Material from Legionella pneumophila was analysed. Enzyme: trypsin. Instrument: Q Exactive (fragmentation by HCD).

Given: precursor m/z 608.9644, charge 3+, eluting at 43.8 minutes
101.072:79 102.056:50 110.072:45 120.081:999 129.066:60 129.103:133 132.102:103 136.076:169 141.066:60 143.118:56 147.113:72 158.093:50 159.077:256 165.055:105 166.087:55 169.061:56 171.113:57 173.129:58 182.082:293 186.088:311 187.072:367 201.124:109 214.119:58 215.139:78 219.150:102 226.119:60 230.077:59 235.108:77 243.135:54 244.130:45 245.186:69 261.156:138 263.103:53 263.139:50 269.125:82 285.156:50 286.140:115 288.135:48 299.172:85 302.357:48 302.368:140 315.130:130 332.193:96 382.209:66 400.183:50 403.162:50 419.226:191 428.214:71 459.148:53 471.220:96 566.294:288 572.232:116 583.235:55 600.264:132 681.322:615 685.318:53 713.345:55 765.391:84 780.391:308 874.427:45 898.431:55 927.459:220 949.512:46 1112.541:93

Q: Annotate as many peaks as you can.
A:
m/z 147.113: y1
m/z 261.156: y2
m/z 332.193: y3
m/z 419.226: y4
m/z 566.294: y5
m/z 681.322: y6
m/z 780.391: y7
m/z 927.459: y8
m/z 1112.541: y10
m/z 187.072: b2
m/z 286.140: b3
m/z 400.183: b4
m/z 471.220: b5
m/z 600.264: b6
m/z 713.345: b7
m/z 898.431: b9
m/z 129.103: y1-18
m/z 244.130: y2-17
m/z 169.061: b2-18
m/z 583.235: b6-17
m/z 159.077: a2
m/z 143.118: internal-AV-28
m/z 158.093: internal-NA-28
m/z 171.113: internal-AV
m/z 186.088: internal-NA
m/z 214.119: internal-VN
m/z 215.139: internal-EL-28
m/z 235.108: internal-FS
m/z 243.135: internal-EL
m/z 263.103: internal-DF
m/z 285.156: internal-AVN
m/z 299.172: internal-LGQ
m/z 315.130: internal-NAE
m/z 428.214: internal-NAEL
m/z 101.072: imm. Q
m/z 102.056: imm. E
m/z 120.081: imm. F

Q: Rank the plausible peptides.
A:
1. DAVNAELGQFVDFSANK - 99%